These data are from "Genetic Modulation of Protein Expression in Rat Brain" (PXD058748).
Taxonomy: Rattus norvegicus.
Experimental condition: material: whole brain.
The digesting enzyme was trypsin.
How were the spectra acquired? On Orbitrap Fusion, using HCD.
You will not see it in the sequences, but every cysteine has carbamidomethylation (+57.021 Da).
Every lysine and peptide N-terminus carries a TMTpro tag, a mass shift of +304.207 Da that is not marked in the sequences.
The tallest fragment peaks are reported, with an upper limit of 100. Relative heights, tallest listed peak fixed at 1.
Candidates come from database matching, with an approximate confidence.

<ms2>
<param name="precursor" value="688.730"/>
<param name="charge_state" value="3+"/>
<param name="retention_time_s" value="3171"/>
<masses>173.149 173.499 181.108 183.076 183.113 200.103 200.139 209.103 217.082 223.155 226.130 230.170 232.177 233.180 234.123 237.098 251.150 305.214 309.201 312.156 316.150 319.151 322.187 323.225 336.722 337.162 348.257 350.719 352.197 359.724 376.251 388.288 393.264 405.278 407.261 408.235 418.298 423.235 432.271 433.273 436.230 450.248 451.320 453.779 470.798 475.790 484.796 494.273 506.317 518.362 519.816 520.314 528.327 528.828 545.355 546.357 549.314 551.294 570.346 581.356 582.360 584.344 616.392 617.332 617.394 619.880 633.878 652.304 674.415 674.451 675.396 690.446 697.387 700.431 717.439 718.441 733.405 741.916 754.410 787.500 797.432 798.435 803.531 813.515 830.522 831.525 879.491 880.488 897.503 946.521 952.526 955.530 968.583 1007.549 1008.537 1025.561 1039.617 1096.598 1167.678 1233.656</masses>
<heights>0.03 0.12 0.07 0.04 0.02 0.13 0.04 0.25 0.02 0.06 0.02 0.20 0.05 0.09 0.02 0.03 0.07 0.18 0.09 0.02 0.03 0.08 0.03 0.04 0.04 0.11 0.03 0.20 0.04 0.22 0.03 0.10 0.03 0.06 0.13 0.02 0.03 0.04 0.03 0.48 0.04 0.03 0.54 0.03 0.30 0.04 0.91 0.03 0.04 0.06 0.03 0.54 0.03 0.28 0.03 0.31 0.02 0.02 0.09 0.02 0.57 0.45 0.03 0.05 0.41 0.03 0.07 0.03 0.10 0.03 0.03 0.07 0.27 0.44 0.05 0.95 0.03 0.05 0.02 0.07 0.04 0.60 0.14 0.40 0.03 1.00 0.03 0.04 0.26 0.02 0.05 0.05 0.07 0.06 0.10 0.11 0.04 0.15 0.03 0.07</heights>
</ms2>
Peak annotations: y1 (451.320) | y2 (582.360) | y3 (697.387) | y4 (798.435) | y5 (897.503) | y6 (1025.561) | y7 (1096.598) | y8 (1233.656) | y8(2+) (617.332) | b1 (433.273) | b2 (546.357) | b3 (617.394) | b4 (718.441) | b5 (831.525) | b6 (968.583) | b6(2+) (484.796) | b7 (1039.617) | b7(2+) (520.314) | b8 (1167.678) | b8(2+) (584.344) | b9(2+) (633.878) | b11(2+) (741.916) | y5-H2O (879.491) | y6-H2O (1007.549) | y6-NH3 (1008.537) | b4-H2O (700.431) | b5-H2O (813.515) | b6-H2O(2+) (475.790) | b10-H2O(2+) (675.396) | b11-NH3(2+) (733.405) | a1 (405.278) | a2 (518.362) | a4 (690.446) | a5 (803.531) | internal-HA-CO (181.108) | internal-AQ (200.103) | internal-HA (209.103) | internal-TD (217.082) | internal-LH-CO (223.155) | internal-LH (251.150) | internal-VTD (316.150) | internal-LHA (322.187) | internal-HAQ (337.162) | internal-TLH (352.197) | internal-ATLH (423.235) | internal-HAQV (436.230) | internal-LHAQ (450.248) | cleaved tag (305.214)
First choice: QIATLHAQVTDMK
Assignment confidence: 0.99
Modifications: only the fixed ones; Theoretical neutral mass: 2063.1694 Da; Explained intensity: 76%; Backbone bonds with an ion: 12 of 12; Source protein: Myosin-9 (Myh9, Q62812); Residues: 1359-1371; Measured neutral mass: 2063.168 Da